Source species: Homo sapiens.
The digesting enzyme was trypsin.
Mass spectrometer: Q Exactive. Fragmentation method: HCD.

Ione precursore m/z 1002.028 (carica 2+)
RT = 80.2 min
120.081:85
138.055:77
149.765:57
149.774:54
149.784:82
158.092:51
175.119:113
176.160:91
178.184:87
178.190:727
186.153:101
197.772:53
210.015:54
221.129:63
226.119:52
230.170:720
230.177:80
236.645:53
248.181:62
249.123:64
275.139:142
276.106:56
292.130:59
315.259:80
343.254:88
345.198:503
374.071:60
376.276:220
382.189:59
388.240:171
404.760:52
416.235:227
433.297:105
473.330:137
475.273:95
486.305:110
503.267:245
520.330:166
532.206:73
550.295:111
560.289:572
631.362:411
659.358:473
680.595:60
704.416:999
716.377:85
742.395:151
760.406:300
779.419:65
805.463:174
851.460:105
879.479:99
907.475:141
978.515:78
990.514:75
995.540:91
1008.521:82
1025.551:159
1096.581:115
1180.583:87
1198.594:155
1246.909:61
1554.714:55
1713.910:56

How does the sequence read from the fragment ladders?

The neutral mass is 2002.041 Da for the 2+ precursor at m/z 1002.028.

y ladder, read from the C-terminal end, beginning with water plus a proton (19.018):
y1 376.276: +357.258 = K(+229.16)
y2 433.297: +57.021 = G
y3 520.330: +87.033 = S
y5 704.416: +184.086 = a gap that may be P + S (this step gives no order)
y6 805.463: +101.047 = T
y7 995.540: +190.077 = W(+3.99)
y8 1096.581: +101.041 = T
Going from the last y ion to the whole peptide (MH+): 906.47 = unidentified residues

b series, N-terminal residue first, counted from a proton (1.007):
b1 345.198: +344.191 = D with the terminal +229.16
b2 416.235: +71.037 = A
b3 503.267: +87.032 = S
b4 560.289: +57.022 = G
b5 659.358: +99.069 = V
b6 760.406: +101.048 = T
b7 907.475: +147.069 = F
b8 1008.521: +101.046 = T
b9 1198.594: +190.073 = W(+3.99)

Sequence with mass gaps: (tmt)-DASGVTFTW(kyn)T[184.086 Da]SGK(tmt).

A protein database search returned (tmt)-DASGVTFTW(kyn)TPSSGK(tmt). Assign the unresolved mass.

PS accounts for the 184.086 gap (calc. 184.085).
Calculated mass 2002.041 Da; observed 2002.041 Da.

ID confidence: 0.90
Fragment matches: 704.416 (y5), 230.170 (cleaved tag), 560.289 (b4), 345.198 (b1), 659.358 (b5), 631.362 (a5), 760.406 (b6), 503.267 (b3), 416.235 (b2), 376.276 (y1), 805.463 (y6), 388.240 (a2), 520.330 (y3), 1198.594 (b9), 742.395 (b6-H2O), 907.475 (b7), 1096.581 (y8), 433.297 (y2), 879.479 (a7), 475.273 (a3), 995.540 (y7), 1180.583 (b9-H2O), 120.081 (immonium F), 1008.521 (b8), 978.515 (y7-NH3), 990.514 (b8-H2O), 249.123 (internal TF), 221.129 (internal TF-CO), 292.130 (internal TW(kyn))